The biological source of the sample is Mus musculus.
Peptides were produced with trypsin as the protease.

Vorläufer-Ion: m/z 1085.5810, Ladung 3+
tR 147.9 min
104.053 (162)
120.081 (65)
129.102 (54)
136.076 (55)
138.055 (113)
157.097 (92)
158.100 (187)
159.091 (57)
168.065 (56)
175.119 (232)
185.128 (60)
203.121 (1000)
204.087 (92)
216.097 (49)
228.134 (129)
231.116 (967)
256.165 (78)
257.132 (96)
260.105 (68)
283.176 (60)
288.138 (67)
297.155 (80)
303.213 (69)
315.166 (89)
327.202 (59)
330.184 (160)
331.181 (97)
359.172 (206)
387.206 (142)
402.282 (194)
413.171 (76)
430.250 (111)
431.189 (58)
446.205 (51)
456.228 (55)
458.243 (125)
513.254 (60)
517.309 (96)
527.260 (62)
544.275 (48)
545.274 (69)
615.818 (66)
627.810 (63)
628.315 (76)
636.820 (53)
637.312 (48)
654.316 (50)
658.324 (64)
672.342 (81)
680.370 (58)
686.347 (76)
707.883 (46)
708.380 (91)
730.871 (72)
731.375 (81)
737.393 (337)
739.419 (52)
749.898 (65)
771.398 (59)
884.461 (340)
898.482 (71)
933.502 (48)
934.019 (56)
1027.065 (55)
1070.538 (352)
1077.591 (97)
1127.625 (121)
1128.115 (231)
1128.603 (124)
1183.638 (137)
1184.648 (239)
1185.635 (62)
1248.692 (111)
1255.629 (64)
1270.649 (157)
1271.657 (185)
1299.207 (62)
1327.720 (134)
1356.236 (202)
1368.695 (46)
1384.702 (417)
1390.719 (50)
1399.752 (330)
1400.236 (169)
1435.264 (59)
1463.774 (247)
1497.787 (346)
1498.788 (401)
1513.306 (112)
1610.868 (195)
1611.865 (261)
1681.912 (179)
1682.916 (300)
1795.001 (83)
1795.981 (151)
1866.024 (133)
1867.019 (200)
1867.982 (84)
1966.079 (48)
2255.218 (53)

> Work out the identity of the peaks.
104.053: imm M, 120.081: imm F, 129.102: internal-VG-CO, 136.076: imm Y, 157.097: internal-VG, 159.091: imm W, 175.119: y1, 185.128: internal-AL, 203.121: a2, 216.097: internal-GAS, 228.134: internal-IN, 231.116: b2, 256.165: internal-VVG, 297.155: internal-INS-H2O, 303.213: y2, 315.166: internal-INS, 327.202: internal-VVGA, 330.184: b3, 387.206: b4, 402.282: y3, 430.250: a5, 458.243: b5, 517.309: y4, 527.260: b6-H2O, 545.274: b6, 680.370: y5, 737.393: y6, 884.461: y7, 1070.538: y8, 1127.625: y20++, 1270.649: y10, 1271.657: y10 M+1, 1384.702: y11, 1497.787: y12, 1498.788: y12 M+1, 1610.868: y13, 1611.865: y13 M+1, 1681.912: y14, 1682.916: y14 M+1, 1795.001: y15, 1866.024: y16, 1867.019: y16 M+1

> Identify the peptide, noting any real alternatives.
MVVGASGGTQITTSVALAIINSLWFGYDVKR, probability 0.99

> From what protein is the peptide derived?
Glutathione hydrolase 1 proenzyme (Ggt1, Q60928), residues 466 to 496.

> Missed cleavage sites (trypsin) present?
Total missed: 1 (after K30).

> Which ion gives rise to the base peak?
You are looking at a2 at m/z 203.121, which corresponds to the first 2 residues (MV), charge 1+, minus CO.

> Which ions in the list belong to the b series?
b2, b3, b4, b5 and b6.